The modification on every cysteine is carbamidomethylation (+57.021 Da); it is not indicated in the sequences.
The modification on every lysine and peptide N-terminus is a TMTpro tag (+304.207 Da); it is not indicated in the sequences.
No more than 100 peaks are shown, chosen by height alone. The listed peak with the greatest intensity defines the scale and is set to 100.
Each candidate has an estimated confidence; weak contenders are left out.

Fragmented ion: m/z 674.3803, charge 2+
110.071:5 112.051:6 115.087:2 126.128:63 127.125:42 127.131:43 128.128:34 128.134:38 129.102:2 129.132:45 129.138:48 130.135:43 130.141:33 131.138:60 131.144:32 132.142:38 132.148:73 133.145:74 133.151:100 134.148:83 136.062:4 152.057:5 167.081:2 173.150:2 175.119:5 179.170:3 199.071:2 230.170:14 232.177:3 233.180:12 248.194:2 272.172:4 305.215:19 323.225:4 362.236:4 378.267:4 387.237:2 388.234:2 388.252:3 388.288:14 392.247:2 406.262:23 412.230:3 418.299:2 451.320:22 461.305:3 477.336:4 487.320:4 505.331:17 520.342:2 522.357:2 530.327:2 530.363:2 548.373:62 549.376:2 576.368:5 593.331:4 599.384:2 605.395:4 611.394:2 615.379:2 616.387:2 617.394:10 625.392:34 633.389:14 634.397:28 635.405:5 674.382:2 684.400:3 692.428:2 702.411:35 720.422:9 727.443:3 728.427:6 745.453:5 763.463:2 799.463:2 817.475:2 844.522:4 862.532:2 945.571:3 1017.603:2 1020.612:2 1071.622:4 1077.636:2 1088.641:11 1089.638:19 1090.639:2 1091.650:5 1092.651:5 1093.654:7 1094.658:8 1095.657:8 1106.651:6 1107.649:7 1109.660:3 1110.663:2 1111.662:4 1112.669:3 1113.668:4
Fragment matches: 126.128: reporter ion, 127.125: reporter ion, 127.131: reporter ion, 128.128: reporter ion, 128.134: reporter ion, 129.132: reporter ion, 129.138: reporter ion, 130.135: reporter ion, 130.141: reporter ion, 131.138: reporter ion, 131.144: reporter ion, 132.142: reporter ion, 132.148: reporter ion, 133.145: reporter ion, 133.151: reporter ion, 134.148: reporter ion, 305.215: cleaved tag, 418.299: b1, 451.320: y1, 477.336: a2, 487.320: b2-H2O, 505.331: b2, 530.363: y2-H2O, 548.373: y2, 549.376: y2 13C, 605.395: a4, 615.379: b4-H2O, 617.394: y3-H3PO4, 625.392: p-H3PO4++, 633.389: b4, 674.382: p++, 702.411: b5-H3PO4, 745.453: y5-H3PO4, 799.463: b6-H3PO4
First choice: LSGAS[+79.9663]PK
Confidence: 45%
Runners-up: LGSAS[+79.9663]PK, probability 30%
Two adjacent residues could be the other way round.
Observed mass: 1346.746 Da

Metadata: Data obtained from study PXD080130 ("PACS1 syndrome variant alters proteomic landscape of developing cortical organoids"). The sample derives from Homo sapiens. Recorded for this sample: material: cortical organoids. Proteins were subjected to digestion with trypsin. Spectra from Orbitrap Fusion Lumos, fragmentation method HCD.